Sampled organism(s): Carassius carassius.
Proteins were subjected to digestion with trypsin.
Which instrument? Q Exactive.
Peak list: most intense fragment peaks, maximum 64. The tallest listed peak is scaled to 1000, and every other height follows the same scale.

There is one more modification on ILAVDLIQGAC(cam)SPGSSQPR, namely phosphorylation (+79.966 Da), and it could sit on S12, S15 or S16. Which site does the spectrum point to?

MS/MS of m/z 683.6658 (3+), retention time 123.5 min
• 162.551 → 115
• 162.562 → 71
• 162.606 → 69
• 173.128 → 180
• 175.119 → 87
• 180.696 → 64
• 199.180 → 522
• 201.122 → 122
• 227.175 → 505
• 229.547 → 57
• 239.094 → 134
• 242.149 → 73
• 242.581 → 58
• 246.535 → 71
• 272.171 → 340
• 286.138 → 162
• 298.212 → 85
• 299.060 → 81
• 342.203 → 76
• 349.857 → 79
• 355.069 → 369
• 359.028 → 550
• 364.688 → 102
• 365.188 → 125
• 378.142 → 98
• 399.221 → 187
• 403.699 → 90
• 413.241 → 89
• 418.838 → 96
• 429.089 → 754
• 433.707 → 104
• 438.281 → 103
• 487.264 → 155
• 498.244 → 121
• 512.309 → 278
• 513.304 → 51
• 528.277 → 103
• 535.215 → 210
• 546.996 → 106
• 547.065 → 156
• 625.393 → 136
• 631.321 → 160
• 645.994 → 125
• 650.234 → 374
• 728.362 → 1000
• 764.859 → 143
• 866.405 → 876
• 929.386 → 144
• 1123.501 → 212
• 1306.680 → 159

Ion(s) y7++ at 364.688, y6 at 631.321 and y7 at 728.362: match for S12, no match for S15. S12 accounts for y4 at 487.264, y6 at 631.321 and y7 at 728.362, which S16 cannot do. Assigned site S12: ILAVDLIQGAC(cam)S(ph)PGSSQPR.

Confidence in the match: secure
Ions assigned:
175.119: y1
272.171: y2
487.264: y4
631.321: y6
728.362: y7
364.688: y7++
227.175: b2
298.212: b3
512.309: b5
625.393: b6
199.180: a2
286.138: internal-AVD
342.203: internal-DLI
399.221: internal-LAVD